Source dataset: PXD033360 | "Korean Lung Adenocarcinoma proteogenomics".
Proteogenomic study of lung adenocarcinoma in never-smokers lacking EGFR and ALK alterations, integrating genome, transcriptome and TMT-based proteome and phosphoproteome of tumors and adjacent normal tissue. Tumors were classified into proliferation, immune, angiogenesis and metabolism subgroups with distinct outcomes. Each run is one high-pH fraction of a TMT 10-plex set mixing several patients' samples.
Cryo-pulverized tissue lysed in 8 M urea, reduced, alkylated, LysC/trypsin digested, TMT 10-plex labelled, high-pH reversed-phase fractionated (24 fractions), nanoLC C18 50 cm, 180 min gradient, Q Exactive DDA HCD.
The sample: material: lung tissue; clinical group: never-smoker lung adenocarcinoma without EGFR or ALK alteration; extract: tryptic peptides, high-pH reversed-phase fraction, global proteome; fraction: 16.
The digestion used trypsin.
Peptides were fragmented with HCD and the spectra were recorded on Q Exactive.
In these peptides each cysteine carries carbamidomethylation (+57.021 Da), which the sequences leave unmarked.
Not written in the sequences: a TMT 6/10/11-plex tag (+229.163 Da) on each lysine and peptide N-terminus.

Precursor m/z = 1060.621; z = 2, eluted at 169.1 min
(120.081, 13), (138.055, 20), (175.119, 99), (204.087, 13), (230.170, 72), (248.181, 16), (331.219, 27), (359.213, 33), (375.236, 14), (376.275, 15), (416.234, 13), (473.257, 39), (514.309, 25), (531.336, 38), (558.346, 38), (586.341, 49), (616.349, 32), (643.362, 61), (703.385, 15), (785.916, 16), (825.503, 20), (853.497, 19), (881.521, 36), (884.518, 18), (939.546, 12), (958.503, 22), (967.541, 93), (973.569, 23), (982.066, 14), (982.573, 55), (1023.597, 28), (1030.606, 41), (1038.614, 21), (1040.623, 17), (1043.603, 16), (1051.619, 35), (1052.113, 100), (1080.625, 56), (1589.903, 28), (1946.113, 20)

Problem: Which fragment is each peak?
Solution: 175.12 (y1), 230.17 (tag ion), 331.22 (y2), 359.21 (b1), 416.23 (b2), 473.26 (b3), 514.31 (y4-NH3), 531.34 (y4), 558.35 (a4), 586.34 (b4), 643.36 (b5), 825.50 (a7), 853.50 (b7), 881.52 (y17++), 939.55 (a8), 967.54 (b8), 973.57 (b17++), 1023.60 (y9-NH3), 1040.62 (y9), 1051.62 (parent-H2O++), 1052.11 (parent-NH3++), 1080.63 (b9), 1589.90 (b14), 1946.11 (b17)

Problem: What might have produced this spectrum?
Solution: EGGLGPLNIPLLADVTRR 0.99

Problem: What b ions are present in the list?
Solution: b1, b2, b3, b4, b5, b7, b8, b9, b14 and b17.